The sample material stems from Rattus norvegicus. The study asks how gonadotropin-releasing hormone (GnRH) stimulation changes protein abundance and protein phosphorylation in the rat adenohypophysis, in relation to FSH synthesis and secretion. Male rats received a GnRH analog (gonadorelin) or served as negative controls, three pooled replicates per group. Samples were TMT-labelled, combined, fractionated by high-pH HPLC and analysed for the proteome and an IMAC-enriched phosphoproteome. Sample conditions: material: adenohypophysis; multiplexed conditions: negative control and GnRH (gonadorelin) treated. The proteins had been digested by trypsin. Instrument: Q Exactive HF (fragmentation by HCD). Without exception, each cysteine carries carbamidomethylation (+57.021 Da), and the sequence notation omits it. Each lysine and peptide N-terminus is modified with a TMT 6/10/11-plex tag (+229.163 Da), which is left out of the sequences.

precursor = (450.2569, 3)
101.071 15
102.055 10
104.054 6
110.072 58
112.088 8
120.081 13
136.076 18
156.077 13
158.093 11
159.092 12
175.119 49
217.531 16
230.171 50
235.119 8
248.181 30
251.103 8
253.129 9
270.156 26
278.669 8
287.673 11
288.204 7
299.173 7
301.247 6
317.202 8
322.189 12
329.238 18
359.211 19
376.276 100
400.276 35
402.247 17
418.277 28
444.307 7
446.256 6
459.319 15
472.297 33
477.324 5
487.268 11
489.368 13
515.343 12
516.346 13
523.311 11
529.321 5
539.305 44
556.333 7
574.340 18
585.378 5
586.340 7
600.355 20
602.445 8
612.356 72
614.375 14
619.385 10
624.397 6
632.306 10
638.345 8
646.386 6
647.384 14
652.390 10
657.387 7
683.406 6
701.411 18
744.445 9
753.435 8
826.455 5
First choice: VAPDVDM(+15.99)K (prob. 0.99)
Modifications: oxidation on M7; Calculated monoisotopic mass: 1347.7474 Da; Intensity explained: 31%; Backbone bonds with an ion: 6 of 7; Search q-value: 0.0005
Annotated peaks:
imm M: 104.05
intact tag: 230.17
a1: 301.25
b1: 329.24
y1: 376.28
b2: 400.28
y2: 523.31
y3-CH4SO: 574.34
b4: 612.36
y3: 638.35
b6: 826.46